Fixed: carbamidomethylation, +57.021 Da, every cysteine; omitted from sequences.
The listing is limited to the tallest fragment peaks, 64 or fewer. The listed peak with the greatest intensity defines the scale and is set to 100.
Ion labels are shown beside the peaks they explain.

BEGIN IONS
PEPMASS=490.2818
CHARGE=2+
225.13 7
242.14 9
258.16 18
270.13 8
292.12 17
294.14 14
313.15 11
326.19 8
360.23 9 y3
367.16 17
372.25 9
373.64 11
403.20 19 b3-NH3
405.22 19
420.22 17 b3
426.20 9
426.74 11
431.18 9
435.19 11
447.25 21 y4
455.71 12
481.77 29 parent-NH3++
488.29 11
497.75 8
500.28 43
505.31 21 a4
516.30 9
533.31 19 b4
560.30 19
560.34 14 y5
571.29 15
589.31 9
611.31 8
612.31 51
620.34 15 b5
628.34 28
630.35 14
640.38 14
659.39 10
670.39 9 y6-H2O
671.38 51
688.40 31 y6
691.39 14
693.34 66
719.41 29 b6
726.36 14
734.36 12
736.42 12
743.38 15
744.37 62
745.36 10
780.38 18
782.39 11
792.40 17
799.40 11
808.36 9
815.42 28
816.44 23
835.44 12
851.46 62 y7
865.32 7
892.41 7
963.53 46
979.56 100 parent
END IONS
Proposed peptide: KYQISVNK (99%)
Error: -0.8 ppm; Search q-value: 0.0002; Organism: Homo sapiens; Neutral mass: 978.549 Da; Order taken from the database: N7-K8

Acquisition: Source organism: Homo sapiens. Digestion protease: trypsin. For these measurements the instrument was timsTOF Pro. Peaks come from MaxQuant's processed lists, in which most multiply charged fragments are given as 1+.